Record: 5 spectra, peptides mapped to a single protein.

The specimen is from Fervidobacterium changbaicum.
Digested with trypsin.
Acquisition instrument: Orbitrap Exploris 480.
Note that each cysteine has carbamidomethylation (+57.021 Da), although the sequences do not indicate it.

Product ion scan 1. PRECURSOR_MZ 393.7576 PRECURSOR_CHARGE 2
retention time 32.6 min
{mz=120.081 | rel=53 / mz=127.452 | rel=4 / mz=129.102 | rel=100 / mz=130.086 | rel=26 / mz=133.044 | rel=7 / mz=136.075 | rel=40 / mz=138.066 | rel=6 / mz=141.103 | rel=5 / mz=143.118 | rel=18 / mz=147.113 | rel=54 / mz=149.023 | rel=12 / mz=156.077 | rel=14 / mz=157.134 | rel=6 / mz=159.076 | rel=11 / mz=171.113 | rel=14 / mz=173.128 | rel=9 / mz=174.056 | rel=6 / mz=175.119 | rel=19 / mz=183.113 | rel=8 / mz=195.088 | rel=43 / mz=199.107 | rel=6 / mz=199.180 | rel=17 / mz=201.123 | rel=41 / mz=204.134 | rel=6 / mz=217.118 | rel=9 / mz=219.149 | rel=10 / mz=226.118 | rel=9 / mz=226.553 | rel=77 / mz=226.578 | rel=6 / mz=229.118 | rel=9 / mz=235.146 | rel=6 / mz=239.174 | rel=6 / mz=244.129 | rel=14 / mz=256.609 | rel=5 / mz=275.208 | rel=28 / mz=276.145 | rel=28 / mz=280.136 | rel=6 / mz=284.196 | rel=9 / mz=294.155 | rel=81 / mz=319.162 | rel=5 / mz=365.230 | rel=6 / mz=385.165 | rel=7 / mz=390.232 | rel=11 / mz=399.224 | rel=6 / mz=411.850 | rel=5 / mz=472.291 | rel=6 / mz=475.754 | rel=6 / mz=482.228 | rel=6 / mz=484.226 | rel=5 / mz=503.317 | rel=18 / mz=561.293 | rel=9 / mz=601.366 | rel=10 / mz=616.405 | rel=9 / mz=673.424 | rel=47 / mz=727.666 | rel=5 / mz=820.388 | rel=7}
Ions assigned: 147.113 is y1 +K; 275.208 is y2 +K; 390.232 is y3 +D; 503.317 is y4 +I; 616.405 is y5 +L; 673.424 is y6 +G; 171.113 is b2 +LG; 284.196 is b3 +L; 129.102 is y1-H2O; 130.086 is y1-NH3; 143.118 is a2; 399.224 is int(GLID)
Candidates:
1) LGLIDKK	99%

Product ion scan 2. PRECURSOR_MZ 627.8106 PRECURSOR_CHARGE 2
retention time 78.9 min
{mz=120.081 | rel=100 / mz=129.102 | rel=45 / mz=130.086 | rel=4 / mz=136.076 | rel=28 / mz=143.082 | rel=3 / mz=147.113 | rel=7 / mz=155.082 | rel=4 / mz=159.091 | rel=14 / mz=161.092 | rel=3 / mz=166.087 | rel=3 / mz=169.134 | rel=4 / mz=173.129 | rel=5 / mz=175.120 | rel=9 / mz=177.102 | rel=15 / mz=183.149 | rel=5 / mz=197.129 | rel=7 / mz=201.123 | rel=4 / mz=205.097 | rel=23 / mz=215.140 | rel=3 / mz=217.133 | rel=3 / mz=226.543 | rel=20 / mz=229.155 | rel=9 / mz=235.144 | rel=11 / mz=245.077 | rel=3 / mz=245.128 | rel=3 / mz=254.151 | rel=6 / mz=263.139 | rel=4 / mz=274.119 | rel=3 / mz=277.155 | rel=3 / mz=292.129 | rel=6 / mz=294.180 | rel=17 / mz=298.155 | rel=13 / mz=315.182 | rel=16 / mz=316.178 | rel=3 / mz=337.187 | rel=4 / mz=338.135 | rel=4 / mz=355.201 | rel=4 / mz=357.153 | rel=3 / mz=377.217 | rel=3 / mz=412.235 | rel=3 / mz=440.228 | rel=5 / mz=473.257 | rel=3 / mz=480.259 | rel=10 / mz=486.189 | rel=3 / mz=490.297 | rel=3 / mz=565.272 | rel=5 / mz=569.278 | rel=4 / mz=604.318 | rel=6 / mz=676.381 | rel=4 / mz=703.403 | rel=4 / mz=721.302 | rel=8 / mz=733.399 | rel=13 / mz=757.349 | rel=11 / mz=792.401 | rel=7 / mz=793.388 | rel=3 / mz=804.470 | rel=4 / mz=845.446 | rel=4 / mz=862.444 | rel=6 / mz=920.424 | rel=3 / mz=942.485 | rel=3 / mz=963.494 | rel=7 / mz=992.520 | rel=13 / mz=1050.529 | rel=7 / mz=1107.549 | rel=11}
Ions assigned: 166.087 is y1 +F; 294.180 is y2 +K; 480.259 is y3 +W; 676.381 is y5 +PV; 733.399 is y6 +G; 862.444 is y7 +E; 963.494 is y8 +T; 1050.529 is y9 +S; 1107.549 is y10 +G; 205.097 is b2 +FG; 292.129 is b3 +S; 277.155 is y2-NH3; 274.119 is b3-H2O; 757.349 is b8-H2O; 177.102 is a2; 155.082 is int(GP); 169.134 is int(PV-CO); 197.129 is int(PV); 254.151 is int(GPV); 315.182 is int(WK); 440.228 is int(GPVW); 120.081 is imm. F; 159.091 is imm. W
Candidates:
1) FGSTEGPVWKF	99%

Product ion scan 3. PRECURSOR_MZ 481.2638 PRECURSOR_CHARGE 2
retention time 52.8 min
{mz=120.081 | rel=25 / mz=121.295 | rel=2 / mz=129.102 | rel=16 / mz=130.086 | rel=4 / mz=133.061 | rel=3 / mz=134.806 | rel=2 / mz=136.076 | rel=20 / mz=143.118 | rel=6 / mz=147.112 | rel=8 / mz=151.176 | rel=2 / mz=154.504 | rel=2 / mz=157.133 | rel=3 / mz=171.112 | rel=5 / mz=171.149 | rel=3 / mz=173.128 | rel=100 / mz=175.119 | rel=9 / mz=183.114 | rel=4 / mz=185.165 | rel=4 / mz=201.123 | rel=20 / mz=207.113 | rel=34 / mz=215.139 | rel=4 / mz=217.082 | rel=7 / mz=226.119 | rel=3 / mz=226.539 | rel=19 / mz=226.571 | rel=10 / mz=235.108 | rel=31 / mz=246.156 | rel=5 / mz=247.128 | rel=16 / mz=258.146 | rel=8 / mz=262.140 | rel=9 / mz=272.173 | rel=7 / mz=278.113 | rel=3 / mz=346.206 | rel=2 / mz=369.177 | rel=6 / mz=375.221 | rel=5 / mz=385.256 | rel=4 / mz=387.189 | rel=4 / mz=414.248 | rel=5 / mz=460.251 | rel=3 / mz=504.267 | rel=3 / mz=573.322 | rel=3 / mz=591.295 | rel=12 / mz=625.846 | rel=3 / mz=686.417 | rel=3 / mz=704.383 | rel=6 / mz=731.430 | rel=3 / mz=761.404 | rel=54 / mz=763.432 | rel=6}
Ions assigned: 147.112 is y1 +K; 262.140 is y2 +D; 375.221 is y3 +L; 504.267 is y4 +E; 591.295 is y5 +S; 704.383 is y6 +L; 761.404 is y7 +G; 201.123 is b2 +SL; 258.146 is b3 +G; 129.102 is y1-H2O; 130.086 is y1-NH3; 183.114 is b2-H2O; 173.128 is a2; 143.118 is int(LG-CO); 171.112 is int(LG); 217.082 is int(SE); 387.189 is int(GLSE)
Candidates:
1) SLGLSELDK	99%

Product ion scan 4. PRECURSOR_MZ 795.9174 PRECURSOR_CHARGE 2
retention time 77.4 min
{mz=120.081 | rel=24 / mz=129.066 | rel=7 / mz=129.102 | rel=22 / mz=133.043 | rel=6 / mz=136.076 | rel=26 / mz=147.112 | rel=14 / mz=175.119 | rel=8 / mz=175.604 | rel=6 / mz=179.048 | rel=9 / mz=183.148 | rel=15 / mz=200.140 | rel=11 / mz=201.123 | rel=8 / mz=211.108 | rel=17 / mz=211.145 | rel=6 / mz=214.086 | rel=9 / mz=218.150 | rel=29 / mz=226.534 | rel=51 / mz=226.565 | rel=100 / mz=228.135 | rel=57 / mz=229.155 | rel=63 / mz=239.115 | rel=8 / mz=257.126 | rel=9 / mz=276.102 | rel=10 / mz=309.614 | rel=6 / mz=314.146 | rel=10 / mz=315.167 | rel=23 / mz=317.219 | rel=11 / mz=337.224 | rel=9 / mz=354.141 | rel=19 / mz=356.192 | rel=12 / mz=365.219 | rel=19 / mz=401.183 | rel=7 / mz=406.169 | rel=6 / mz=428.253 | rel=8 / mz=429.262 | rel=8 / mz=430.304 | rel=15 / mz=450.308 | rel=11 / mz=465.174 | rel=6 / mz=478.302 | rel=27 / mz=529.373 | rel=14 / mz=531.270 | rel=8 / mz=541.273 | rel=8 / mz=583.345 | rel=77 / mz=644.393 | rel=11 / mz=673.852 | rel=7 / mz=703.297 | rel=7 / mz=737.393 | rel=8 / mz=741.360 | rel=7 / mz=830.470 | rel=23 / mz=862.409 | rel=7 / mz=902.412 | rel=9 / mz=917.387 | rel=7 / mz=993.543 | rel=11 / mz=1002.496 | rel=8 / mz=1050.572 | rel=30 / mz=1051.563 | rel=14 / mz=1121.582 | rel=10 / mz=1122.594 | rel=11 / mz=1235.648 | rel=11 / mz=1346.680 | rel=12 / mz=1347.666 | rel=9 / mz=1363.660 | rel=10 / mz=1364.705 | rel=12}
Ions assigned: 147.112 is y1 +K; 218.150 is y2 +A; 317.219 is y3 +V; 430.304 is y4 +L; 529.373 is y5 +V; 644.393 is y6 +D; 830.470 is y7 +W; 993.543 is y8 +Y; 1050.572 is y9 +G; 1121.582 is y10 +A; 1235.648 is y11 +N; 228.135 is b2 +VQ; 356.192 is b3 +Q; 541.273 is b5 +NA; 129.102 is y1-H2O; 201.123 is y2-NH3; 1346.680 is y12-NH3; 673.852 is y12-NH3(2+); 211.108 is b2-NH3; 200.140 is a2; 314.146 is int(QNA); 401.183 is int(WDV); 406.169 is int(NAGY); 465.174 is int(YWD); 136.076 is imm. Y; 1122.594 is y10 isotope
Candidates:
1) VQQNAGYWDVLVAK	99%

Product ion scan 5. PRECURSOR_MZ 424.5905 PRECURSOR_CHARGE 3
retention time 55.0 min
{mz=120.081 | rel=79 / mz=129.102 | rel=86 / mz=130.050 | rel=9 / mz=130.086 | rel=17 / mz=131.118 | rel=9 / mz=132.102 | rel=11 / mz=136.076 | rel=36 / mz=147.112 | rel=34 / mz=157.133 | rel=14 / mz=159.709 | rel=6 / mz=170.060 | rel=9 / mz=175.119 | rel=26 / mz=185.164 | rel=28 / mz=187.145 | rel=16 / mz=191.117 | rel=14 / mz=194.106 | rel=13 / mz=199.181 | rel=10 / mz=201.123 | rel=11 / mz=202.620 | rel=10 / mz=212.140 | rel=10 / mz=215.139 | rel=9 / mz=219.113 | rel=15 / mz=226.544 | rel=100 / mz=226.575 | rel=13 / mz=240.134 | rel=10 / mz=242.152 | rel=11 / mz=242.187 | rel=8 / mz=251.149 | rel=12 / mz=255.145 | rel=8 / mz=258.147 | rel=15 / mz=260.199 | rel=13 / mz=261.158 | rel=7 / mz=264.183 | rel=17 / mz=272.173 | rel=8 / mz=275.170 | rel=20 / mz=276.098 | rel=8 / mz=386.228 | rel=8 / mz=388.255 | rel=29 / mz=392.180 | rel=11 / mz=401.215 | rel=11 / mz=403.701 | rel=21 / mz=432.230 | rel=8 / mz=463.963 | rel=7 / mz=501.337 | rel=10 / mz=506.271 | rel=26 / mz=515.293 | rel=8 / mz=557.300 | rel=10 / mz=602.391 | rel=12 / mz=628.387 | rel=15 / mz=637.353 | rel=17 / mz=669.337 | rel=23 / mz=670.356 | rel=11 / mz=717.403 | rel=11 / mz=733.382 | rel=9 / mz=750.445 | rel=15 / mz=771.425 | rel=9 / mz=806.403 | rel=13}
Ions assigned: 147.112 is y1 +K; 275.170 is y2 +Q; 388.255 is y3 +L; 501.337 is y4 +L; 602.391 is y5 +T; 717.403 is y6 +D; 242.187 is b2 +LK; 771.425 is b7; 129.102 is y1-H2O; 130.086 is y1-NH3; 258.147 is y2-NH3
Candidates:
1) LKEALDTLLQK	99%

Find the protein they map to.
Fibronectin type-III domain-containing protein (CBS1_06750, A0ABX5QSF4).

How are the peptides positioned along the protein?
LKEALDTLLQK (47-57), SLGLSELDK (75-83), LGLIDKK (139-145), FGSTEGPVWKF (631-641), VQQNAGYWDVLVAK (1005-1018).

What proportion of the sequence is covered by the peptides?
Coverage 5% (52/1133 residues).